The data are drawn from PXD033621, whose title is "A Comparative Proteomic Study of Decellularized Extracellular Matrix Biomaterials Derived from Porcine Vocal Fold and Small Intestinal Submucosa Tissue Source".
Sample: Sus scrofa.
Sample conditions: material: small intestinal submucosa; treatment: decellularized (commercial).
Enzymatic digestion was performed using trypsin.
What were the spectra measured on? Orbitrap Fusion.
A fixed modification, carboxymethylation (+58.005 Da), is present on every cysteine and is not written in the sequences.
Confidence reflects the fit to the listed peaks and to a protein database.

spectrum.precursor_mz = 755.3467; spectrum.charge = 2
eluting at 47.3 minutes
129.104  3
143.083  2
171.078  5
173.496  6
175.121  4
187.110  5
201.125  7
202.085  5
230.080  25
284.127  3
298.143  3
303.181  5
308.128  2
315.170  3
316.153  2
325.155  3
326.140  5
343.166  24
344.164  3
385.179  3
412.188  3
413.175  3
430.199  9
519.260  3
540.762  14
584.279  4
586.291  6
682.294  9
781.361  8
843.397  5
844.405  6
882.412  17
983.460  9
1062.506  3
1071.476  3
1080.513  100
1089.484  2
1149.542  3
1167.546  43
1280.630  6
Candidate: NDLSPTTVM(+31.99)SEGAR
Certainty: 90%
Formula: C59H100N18O26S
Calculated monoisotopic mass: 1508.6777 Da
Intensity explained: 85%
Bonds covered: 10 of 13
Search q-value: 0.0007
Precursor neutral mass: 1508.679 Da
Order taken from the database: N1-D2, S10-E11, G12-A13
Identified fragments: y1 at 175.12; int(LS) at 201.13; a2 at 202.09; b2 at 230.08; int(DLS-H2O) at 298.14; y3 at 303.18; a3 at 315.17; int(DLS) at 316.15; b3-H2O at 325.16; b3-NH3 at 326.14; b3 at 343.17; b4-H2O at 412.19; b4-NH3 at 413.18; b4 at 430.20; y5 at 519.26; y10++ at 540.76; y11++ at 584.28; y6 at 682.29; y7 at 781.36; y8 at 882.41; y9 at 983.46; y10-H2O at 1062.51; y10 at 1080.51; y11-H2O at 1149.54; y11 at 1167.55; y12 at 1280.63